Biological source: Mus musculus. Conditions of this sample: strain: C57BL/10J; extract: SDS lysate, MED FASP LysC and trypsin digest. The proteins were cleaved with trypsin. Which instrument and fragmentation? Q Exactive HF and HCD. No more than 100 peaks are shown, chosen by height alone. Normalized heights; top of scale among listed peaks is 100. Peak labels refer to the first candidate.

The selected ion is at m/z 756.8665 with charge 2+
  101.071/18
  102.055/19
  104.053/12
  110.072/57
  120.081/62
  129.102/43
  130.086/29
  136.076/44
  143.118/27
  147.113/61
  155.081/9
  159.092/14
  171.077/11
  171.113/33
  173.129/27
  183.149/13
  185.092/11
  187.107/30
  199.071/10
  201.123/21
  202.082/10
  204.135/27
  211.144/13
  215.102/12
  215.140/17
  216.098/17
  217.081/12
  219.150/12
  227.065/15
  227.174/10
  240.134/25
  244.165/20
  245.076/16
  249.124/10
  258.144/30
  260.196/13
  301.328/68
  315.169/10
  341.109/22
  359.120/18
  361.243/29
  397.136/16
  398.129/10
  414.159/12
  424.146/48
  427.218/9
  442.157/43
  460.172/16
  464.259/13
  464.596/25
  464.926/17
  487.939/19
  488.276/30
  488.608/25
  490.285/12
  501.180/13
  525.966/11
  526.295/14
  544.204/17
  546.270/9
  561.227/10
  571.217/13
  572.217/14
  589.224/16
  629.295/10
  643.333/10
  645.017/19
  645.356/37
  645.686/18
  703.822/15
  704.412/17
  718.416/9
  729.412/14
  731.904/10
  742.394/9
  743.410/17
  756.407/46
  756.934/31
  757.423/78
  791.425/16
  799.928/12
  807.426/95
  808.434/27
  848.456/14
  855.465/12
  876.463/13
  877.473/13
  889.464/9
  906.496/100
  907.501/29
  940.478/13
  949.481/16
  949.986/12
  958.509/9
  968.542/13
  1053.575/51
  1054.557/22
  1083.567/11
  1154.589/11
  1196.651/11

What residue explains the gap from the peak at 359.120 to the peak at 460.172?
The gap amounts to 101.052; the matching residue is threonine (T) at residue mass 101.048.

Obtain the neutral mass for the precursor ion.
The value is 1511.718 Da, the product of (m/z − 1.00728) and 2.

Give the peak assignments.
147.113 (y1) | 260.196 (y2) | 361.243 (y3) | 490.285 (y4) | 704.412 (y6) | 807.426 (y7) | 906.496 (y8) | 1053.575 (y9) | 1154.589 (y10) | 245.076 (b2) | 359.120 (b3) | 460.172 (b4) | 129.102 (y1-H2O) | 130.086 (y1-NH3) | 889.464 (y8-NH3) | 227.065 (b2-H2O) | 341.109 (b3-H2O) | 442.157 (b4-H2O) | 589.224 (b5-H2O) | 102.055 (a1) | 217.081 (a2) | 120.081 (imm. F) | 808.434 (y7 isotope) | 907.501 (y8 isotope)

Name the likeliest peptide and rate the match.
* EDNTFVCTLETLK (99%)

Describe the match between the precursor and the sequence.
Computed m/z 756.8662, giving +0.5 ppm error.

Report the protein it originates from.
BTB/POZ domain-containing protein KCTD4 (Kctd4, Q9D7X1), residues 212 to 224.

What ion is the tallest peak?
The peak at m/z 906.496 is y8: the last 8 residues (VCTLETLK), charge 1+.